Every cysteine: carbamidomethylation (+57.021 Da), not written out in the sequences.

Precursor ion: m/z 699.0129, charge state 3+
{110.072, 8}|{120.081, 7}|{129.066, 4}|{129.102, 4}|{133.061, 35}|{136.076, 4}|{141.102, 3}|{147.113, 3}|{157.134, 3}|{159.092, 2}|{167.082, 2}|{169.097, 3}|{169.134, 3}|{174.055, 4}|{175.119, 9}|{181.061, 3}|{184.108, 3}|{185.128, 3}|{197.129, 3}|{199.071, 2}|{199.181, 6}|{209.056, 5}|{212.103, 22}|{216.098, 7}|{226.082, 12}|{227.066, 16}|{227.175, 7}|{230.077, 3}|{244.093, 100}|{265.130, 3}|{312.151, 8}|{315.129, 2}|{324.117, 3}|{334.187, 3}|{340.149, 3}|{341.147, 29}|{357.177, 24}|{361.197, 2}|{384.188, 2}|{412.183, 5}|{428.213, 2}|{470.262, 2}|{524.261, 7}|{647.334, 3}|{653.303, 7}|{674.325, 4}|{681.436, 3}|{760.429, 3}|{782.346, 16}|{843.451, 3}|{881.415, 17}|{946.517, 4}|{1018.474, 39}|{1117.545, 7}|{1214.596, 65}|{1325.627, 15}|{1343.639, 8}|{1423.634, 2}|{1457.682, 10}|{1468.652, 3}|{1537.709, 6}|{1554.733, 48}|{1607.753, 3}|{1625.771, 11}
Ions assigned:
| m/z | ion |
|---|---|
| 175.119 | y1 +R |
| 361.197 | y2 +W |
| 524.261 | y3 +Y |
| 653.303 | y4 +E |
| 782.346 | y5 +E |
| 1018.474 | y7 +HV |
| 1117.545 | y8 +V |
| 1343.639 | y10 +EP |
| 1457.682 | y11 +N |
| 1554.733 | y12 +P |
| 1625.771 | y13 +A |
| 244.093 | b2 +DQ |
| 357.177 | b3 +I |
| 470.262 | b4 +L |
| 1325.627 | y10-H2O |
| 1537.709 | y12-NH3 |
| 1607.753 | y13-H2O |
| 226.082 | b2-H2O |
| 227.066 | b2-NH3 |
| 340.149 | b3-NH3 |
| 216.098 | a2 |
| 141.102 | int. AP-CO |
| 157.134 | int. LA-CO |
| 169.097 | int. AP |
| 169.134 | int. PV-CO |
| 184.108 | int. PN-CO |
| 185.128 | int. LA |
| 197.129 | int. PV |
| 199.181 | int. IL-CO |
| 212.103 | int. PN |
| 227.175 | int. IL |
| 334.187 | int. PVH |
| 341.147 | int. PNE |
| 412.183 | int. APNE |
| 674.325 | int. PNEPVH |
| 110.072 | imm. H |
| 136.076 | imm. Y |
| 159.092 | imm. W |
Candidate peptides:
  DQILAPNEPVHVEEYWR, high
Formula: C95H139N25O29
Calculated monoisotopic mass: 2094.0171 Da
Precursor error: -0.1 ppm
Explained intensity: 70%
Bond coverage: 13 of 16
Precursor neutral mass: 2094.017 Da
Order not shown by the fragments: D1-Q2, E8-P9, H11-V12

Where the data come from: The study's record names Spodoptera frugiperda and Trichoplusia ni. Recorded for this sample: strain: Sf21; material: cells; extract: tryptic peptides, high pH reversed-phase prefractionated; method: MaxQuant Andromeda peak list, HCD FTMS. The peptides result from digestion with trypsin. Peaks come from MaxQuant's processed lists, in which most multiply charged fragments are given as 1+.